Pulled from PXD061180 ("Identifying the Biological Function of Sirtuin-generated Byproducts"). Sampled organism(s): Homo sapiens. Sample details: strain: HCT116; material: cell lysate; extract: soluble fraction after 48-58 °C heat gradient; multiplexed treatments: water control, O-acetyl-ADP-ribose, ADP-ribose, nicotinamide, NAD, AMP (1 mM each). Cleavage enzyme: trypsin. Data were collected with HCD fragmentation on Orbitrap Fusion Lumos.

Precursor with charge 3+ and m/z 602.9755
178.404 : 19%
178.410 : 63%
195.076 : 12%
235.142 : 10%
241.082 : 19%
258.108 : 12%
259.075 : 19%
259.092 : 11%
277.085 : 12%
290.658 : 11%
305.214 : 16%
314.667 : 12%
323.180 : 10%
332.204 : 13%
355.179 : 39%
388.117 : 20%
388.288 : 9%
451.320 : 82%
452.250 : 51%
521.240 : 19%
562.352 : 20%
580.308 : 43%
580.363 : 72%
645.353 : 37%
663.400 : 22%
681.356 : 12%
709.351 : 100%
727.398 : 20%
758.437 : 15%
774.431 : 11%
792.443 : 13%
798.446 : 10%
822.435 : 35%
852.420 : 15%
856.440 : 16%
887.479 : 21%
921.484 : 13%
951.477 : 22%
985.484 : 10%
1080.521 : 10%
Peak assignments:
  451.320 y1
  580.363 y2
  727.398 y3
  856.440 y4
  985.484 y5
  452.250 b1
  580.308 b2
  709.351 b3
  822.435 b4
  951.477 b5
  1080.521 b6
  562.352 y2-H2O
  663.400 y3-CH4SO
  792.443 y4-CH4SO
  921.484 y5-CH4SO
  645.353 b3-CH4SO
  758.437 b4-CH4SO
  887.479 b5-CH4SO
  681.356 a3
  241.082 EE-H2O internal
  258.108 QE internal
  259.075 EM[Oxidation]-H2O internal
  259.092 EE internal
  277.085 EM[Oxidation] internal
  305.214 cleaved tag
Best hit: [TMTpro]-M[Oxidation]QEIEEM[Oxidation]EK[TMTpro] [confident]
Mods: a TMTpro tag on the N-terminus, oxidation on M1, oxidation on M7 and a TMTpro tag on K9
Chemical formula: C63[13C]14H129N13[15N]4O27S2
Precursor mass error: +0.6 ppm
Intensity explained: 72%
Bonds covered: 8 of 8
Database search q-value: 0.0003
Protein: SRSF protein kinase 1 (SRPK1, Q96SB4)
Residues the ladder does not order: none